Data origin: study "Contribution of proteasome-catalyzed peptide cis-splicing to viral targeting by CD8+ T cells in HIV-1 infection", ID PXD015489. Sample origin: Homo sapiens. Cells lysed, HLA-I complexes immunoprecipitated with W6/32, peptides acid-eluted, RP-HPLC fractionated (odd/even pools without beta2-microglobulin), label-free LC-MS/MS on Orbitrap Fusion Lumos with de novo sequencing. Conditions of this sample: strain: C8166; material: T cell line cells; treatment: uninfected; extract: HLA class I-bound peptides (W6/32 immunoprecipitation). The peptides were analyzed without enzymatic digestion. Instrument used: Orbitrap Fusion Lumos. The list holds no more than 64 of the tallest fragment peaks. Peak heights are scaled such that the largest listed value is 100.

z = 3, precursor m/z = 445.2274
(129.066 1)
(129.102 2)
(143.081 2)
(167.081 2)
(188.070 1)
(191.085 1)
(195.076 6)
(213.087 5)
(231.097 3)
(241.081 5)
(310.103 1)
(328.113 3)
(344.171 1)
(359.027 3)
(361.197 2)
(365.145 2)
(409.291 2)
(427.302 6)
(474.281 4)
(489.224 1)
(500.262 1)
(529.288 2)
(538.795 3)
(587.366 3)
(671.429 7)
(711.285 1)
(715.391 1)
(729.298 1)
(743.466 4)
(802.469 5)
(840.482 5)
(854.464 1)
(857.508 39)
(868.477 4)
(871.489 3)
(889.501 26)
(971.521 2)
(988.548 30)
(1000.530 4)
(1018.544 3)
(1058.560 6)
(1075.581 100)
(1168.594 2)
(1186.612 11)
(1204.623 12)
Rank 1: EESMNRLIRW (0.99)
Modifications: none
Molecular formula: C57H92N18O17S
Monoisotopic mass: 1332.6609 Da
Precursor mass error: -0.4 ppm
Intensity explained: 71%
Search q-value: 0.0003
Source protein: EEF1A lysine methyltransferase 2 (EEF1AKMT2, Q5JPI9)
Residues: 62-71
Species: Homo sapiens
Peak annotations: [(361.197, "y2"), (474.281, "y3"), (587.366, "y4"), (743.466, "y5"), (857.508, "y6"), (988.548, "y7"), (1075.581, "y8"), (1204.623, "y9"), (344.171, "y2-17"), (840.482, "y6-17"), (971.521, "y7-17"), (1058.560, "y8-17"), (529.288, "y8-18^2+"), (1186.612, "y9-18"), (241.081, "b2-18"), (328.113, "b3-18"), (729.298, "b6-18"), (231.097, "a2"), (489.224, "SMNR internal")]